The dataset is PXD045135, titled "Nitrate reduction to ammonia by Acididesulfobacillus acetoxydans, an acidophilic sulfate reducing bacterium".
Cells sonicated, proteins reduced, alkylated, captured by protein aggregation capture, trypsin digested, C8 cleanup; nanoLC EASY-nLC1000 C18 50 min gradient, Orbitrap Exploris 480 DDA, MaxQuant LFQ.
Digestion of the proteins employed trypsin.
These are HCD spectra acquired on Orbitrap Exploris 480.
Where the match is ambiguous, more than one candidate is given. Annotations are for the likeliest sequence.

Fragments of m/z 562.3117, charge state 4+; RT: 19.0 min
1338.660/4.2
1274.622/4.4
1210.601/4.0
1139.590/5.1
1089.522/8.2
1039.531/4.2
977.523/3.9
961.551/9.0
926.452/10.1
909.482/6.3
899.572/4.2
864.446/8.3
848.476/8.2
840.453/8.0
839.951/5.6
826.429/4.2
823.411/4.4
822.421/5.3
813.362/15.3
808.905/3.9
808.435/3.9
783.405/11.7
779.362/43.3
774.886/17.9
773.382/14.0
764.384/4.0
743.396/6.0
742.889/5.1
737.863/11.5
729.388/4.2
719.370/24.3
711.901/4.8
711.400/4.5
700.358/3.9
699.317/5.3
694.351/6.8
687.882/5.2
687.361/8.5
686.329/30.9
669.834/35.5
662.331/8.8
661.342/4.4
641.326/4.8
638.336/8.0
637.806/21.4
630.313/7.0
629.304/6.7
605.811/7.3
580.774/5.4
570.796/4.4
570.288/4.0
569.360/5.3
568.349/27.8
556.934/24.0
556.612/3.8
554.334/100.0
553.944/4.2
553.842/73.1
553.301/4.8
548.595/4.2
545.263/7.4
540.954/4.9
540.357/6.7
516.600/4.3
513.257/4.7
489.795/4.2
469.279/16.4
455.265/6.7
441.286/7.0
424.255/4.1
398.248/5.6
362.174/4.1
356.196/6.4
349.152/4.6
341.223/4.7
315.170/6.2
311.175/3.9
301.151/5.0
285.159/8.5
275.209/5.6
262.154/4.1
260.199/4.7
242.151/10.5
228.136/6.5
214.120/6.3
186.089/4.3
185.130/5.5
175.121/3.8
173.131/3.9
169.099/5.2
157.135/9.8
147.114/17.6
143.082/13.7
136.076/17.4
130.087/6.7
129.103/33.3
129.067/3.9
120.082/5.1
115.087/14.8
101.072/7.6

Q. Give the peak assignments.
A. 101.072 is imm Q, 129.103 is y1-H2O, 130.087 is y1-NH3, 147.114 is y1, 157.135 is a2, 185.130 is b2, 186.089 is internal AGG, 228.136 is internal GVA, 242.151 is b3, 275.209 is y2, 285.159 is internal QVG, 341.223 is internal VIQ, 356.196 is internal QVGA, 398.248 is b5, 441.286 is a6, 469.279 is b6, 540.357 is a7, 568.349 is b7, 570.288 is y9^2, 605.811 is y10^2, 641.326 is y11^2, 669.834 is y12^2, 719.370 is y13^2, 774.886 is y14-NH3^2, 783.405 is y14^2, 808.435 is y6, 839.951 is y15^2, 840.453 is y15^2 iso1, 909.482 is y7, 977.523 is b20-H2O^2, 1210.601 is y10, 1338.660 is y12

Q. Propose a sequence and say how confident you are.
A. LAGGVAVIQVGAATETEM[Oxidation]KEKK, probability 99%
Likely interfering peptide: AAASINAYLNGENRSH (3+, m/z 563.28): 143.082 is b2, 214.120 is b3, 301.151 is b4, 513.257 is y4, 699.317 is y6, 813.362 is y7, 926.452 is y8